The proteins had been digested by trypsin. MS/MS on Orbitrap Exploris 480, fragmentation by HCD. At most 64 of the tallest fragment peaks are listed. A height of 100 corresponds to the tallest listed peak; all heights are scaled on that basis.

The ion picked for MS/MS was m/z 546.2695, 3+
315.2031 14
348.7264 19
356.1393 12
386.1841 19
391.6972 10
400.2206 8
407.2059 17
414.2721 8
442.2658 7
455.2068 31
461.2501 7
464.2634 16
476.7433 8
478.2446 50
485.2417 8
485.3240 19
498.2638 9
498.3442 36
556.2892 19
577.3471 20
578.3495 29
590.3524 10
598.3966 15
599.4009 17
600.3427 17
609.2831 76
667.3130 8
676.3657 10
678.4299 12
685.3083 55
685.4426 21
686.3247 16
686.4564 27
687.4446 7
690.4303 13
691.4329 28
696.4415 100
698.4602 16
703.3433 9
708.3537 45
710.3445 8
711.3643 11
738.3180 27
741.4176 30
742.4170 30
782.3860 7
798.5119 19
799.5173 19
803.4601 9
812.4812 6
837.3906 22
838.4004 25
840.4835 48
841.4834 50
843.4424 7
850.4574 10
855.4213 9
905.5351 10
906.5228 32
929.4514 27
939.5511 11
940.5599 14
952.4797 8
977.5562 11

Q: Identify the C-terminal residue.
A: It is arginine (R).

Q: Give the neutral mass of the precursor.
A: Using (m/z − 1.00728) × 3, the mass is 1635.787 Da.

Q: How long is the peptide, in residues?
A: 14 amino acid residues.

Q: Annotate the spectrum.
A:
* 609.2831 = y5
* 478.2446 = y4
* 708.3537 = y6
* 929.4514 = b8
* 838.4004 = y7-17
* 556.2892 = b5
* 386.1841 = b3
* 407.2059 = y3
* 391.6972 = b7^2
* 855.4213 = y7
* 476.7433 = y8^2
* 952.4797 = y8
* 485.2417 = b4
* 667.3130 = b6-18
* 782.3860 = b7

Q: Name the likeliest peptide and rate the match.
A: THFVAEPFVMATMR, 99%
Probable co-eluting peptide: KLGVVDEVVPTPILR (3+, m/z 545.67): y6 696.4415, b7 741.4176, b8 840.4835, b9 939.5511